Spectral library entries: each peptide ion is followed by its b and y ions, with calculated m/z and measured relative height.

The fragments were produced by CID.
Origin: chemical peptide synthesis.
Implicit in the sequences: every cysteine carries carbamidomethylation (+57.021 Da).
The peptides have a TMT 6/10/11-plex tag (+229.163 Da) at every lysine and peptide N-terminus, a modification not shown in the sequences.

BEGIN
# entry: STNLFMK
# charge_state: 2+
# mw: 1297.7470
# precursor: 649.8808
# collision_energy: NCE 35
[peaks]
(317.20, 31) (b1),
(376.28, 91) (y1),
(418.25, 22) (b2),
(507.32, 95) (y2),
(532.29, 100) (b3),
(645.38, 1) (b4),
(654.38, 34) (y3),
(767.47, 46) (y4),
(792.45, 85) (b5),
(881.51, 55) (y5),
(923.49, 52) (b6),
(982.56, 62) (y6)
END

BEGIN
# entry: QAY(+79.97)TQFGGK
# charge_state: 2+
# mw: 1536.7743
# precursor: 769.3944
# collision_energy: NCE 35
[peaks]
(358.23, 64) (b1),
(376.28, 60) (y1),
(429.27, 32) (b2),
(433.30, 40) (y2),
(490.32, 92) (y3),
(555.27, 3) (y7 2+),
(590.78, 5) (y8 2+),
(637.39, 67) (y4),
(672.30, 50) (b3),
(773.34, 4) (b4),
(866.49, 68) (y6),
(901.40, 48) (b5),
(1048.47, 51) (b6),
(1105.49, 29) (b7),
(1109.52, 33) (y7),
(1162.51, 34) (b8),
(1180.56, 100) (y8)
END

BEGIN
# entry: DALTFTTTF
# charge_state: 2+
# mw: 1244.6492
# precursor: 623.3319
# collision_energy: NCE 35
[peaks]
(267.13, 50) (y2),
(368.18, 25) (y3),
(469.23, 38) (y4),
(529.32, 25) (b3),
(616.30, 12) (y5),
(630.37, 25) (b4),
(717.35, 12) (y6),
(777.43, 50) (b5),
(878.48, 50) (b6),
(979.53, 100) (b7)
END

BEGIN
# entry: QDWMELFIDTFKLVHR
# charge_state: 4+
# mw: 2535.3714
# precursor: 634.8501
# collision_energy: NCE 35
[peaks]
(312.18, 4) (y2),
(343.56, 1) (y6 3+),
(358.23, 3) (b1),
(377.24, 7) (y7 3+),
(411.25, 4) (y3),
(415.58, 1) (y8 3+),
(441.30, 7) (y5 2+),
(453.28, 6) (y9 3+),
(473.26, 6) (b2),
(502.30, 13) (y10 3+),
(514.83, 10) (y6 2+),
(524.33, 6) (y4),
(539.99, 15) (y11 3+),
(565.36, 16) (y7 2+),
(583.01, 10) (y12 3+),
(622.87, 36) (y8 2+),
(626.69, 2) (y13 3+),
(659.34, 14) (b3),
(679.41, 73) (y9 2+),
(688.71, 1) (y14 3+),
(727.06, 1) (y15 3+),
(752.95, 100) (y10 2+),
(788.09, 3) (b15 3+),
(790.38, 10) (b4),
(809.49, 31) (y11 2+),
(874.01, 28) (y12 2+),
(919.42, 25) (b5),
(939.53, 2) (y13 2+),
(1032.50, 13) (b6),
(1113.11, 2) (b14 2+),
(1179.57, 3) (b7),
(1181.64, 1) (b15 2+)
END

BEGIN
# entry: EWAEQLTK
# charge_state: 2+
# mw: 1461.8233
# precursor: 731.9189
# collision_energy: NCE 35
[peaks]
(359.21, 75) (b1),
(359.74, 3) (y4 2+),
(376.28, 48) (y1),
(459.78, 3) (y6 2+),
(477.32, 72) (y2),
(545.29, 65) (b2),
(552.82, 1) (y7 2+),
(590.41, 50) (y3),
(616.33, 56) (b3),
(718.47, 60) (y4),
(745.37, 59) (b4),
(847.51, 63) (y5),
(873.43, 79) (b5),
(918.55, 87) (y6),
(986.51, 62) (b6),
(1087.56, 39) (b7),
(1104.63, 100) (y7)
END

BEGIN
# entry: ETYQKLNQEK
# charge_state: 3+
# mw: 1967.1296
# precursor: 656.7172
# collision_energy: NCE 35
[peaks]
(188.64, 2) (y1 2+),
(359.21, 25) (b1),
(376.28, 48) (y1),
(430.76, 3) (y5 2+),
(460.26, 14) (b2),
(505.32, 29) (y2),
(554.82, 75) (b5 2+),
(609.38, 36) (y6 2+),
(611.37, 71) (b6 2+),
(623.32, 20) (b3),
(633.38, 42) (y3),
(668.39, 53) (b7 2+),
(673.41, 18) (y7 2+),
(732.42, 41) (b8 2+),
(747.42, 47) (y4),
(751.38, 21) (b4),
(754.95, 35) (y8 2+),
(796.94, 82) (b9 2+),
(805.47, 100) (y9 2+),
(860.50, 30) (y5),
(1108.64, 3) (b5),
(1217.76, 3) (y6),
(1221.72, 3) (b6),
(1335.77, 3) (b7)
END

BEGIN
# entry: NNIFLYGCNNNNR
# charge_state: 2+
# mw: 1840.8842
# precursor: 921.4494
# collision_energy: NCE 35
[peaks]
(289.16, 1) (y2),
(344.21, 15) (b1),
(403.20, 3) (y3),
(458.26, 48) (b2),
(506.21, 13) (y8 2+),
(517.25, 5) (y4),
(562.75, 1) (y9 2+),
(571.34, 60) (b3),
(631.29, 9) (y5),
(718.41, 83) (b4),
(749.85, 1) (y12 2+),
(791.32, 13) (y6),
(831.49, 100) (b5),
(848.34, 81) (y7),
(994.56, 67) (b6),
(1011.41, 77) (y8),
(1051.58, 15) (b7),
(1124.49, 59) (y9),
(1211.61, 10) (b8),
(1271.56, 97) (y10),
(1325.65, 8) (b9),
(1384.64, 17) (y11),
(1439.69, 6) (b10),
(1498.69, 18) (y12),
(1553.74, 4) (b11),
(1667.78, 12) (b12)
END

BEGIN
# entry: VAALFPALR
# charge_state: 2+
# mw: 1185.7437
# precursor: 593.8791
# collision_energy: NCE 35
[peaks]
(175.12, 10) (y1),
(228.65, 2) (y4 2+),
(288.20, 2) (y2),
(302.18, 4) (y5 2+),
(329.24, 43) (b1),
(359.24, 1) (y3),
(400.28, 32) (b2),
(456.29, 19) (y4),
(471.31, 38) (b3),
(584.40, 55) (b4),
(603.36, 17) (y5),
(716.45, 22) (y6),
(731.47, 91) (b5),
(787.48, 34) (y7),
(828.52, 2) (b6),
(858.52, 100) (y8),
(899.56, 30) (b7),
(1012.64, 18) (b8)
END

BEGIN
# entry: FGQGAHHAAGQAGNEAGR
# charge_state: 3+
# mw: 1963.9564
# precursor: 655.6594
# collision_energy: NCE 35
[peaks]
(303.18, 8) (y3),
(377.24, 2) (b1),
(414.22, 23) (b6 2+),
(432.22, 2) (y4),
(434.26, 1) (b2),
(465.72, 2) (y10 2+),
(482.75, 62) (b7 2+),
(501.24, 1) (y11 2+),
(518.27, 95) (b8 2+),
(546.26, 3) (y5),
(553.79, 55) (b9 2+),
(562.32, 7) (b3),
(569.77, 59) (y12 2+),
(582.30, 19) (b10 2+),
(603.28, 23) (y6),
(619.34, 10) (b4),
(638.30, 12) (y13 2+),
(673.82, 2) (y14 2+),
(674.32, 24) (y7),
(681.85, 20) (b12 2+),
(690.38, 38) (b5),
(702.33, 2) (y15 2+),
(710.36, 4) (b13 2+),
(767.38, 8) (b14 2+),
(794.87, 5) (y17 2+),
(802.38, 10) (y8),
(827.44, 100) (b6),
(831.90, 16) (b15 2+),
(859.40, 56) (y9),
(867.42, 6) (b16 2+),
(895.93, 6) (b17 2+),
(930.44, 86) (y10),
(964.50, 3) (b7),
(1001.48, 67) (y11),
(1035.53, 1) (b8),
(1138.53, 9) (y12)
END

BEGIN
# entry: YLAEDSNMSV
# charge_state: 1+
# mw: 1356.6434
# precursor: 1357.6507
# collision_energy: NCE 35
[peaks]
(393.23, 6) (b1),
(506.32, 17) (b2),
(577.35, 17) (b3),
(706.40, 26) (b4),
(821.42, 100) (b5),
(908.46, 19) (b6),
(965.42, 2) (y9),
(1022.50, 61) (b7),
(1153.54, 80) (b8),
(1240.57, 50) (b9)
END